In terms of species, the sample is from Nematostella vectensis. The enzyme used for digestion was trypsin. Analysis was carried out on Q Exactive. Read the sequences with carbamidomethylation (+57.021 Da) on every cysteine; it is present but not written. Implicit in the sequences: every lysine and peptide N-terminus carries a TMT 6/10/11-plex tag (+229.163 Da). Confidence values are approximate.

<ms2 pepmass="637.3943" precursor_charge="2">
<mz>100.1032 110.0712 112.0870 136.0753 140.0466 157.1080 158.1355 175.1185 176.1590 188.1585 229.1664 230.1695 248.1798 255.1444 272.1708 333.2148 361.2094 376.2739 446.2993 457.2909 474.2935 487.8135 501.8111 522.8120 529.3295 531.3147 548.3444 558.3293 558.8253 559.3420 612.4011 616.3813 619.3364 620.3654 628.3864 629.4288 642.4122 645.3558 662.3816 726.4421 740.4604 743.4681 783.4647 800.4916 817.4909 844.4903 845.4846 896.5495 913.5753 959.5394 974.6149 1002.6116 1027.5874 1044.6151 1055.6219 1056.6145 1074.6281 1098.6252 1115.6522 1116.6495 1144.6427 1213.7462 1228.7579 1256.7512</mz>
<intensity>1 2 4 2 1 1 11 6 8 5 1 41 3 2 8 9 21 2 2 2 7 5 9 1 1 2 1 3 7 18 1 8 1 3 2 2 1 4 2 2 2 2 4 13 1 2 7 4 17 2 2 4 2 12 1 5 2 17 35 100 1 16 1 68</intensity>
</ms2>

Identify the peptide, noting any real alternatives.
MIGNKPR (0.99)

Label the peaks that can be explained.
112.0870 [immonium R-17]; 157.1080 [y1-18]; 175.1185 [y1]; 230.1695 [tag ion]; 255.1444 [y2-17]; 272.1708 [y2]; 333.2148 [a1]; 361.2094 [b1]; 446.2993 [a2]; 457.2909 [y6(2+)]; 474.2935 [b2]; 501.8111 [b5(2+)]; 529.3295 [int GNK]; 531.3147 [b3]; 612.4011 [y3-17]; 628.3864 [p-18(2+)]; 629.4288 [y3]; 642.4122 [int IGNK]; 645.3558 [b4]; 726.4421 [y4-17]; 743.4681 [y4]; 783.4647 [y5-17]; 800.4916 [y5]; 896.5495 [y6-17]; 913.5753 [y6]; 974.6149 [a5]; 1002.6116 [b5]

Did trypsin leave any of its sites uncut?
Missed cleavages: none.

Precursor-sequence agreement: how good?
Compared with the calculated m/z (637.3944), the error amounts to -0.1 ppm.

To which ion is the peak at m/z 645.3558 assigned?
Peak at m/z 645.3558, assigned b4: the first 4 residues (MIGN), charge 1+.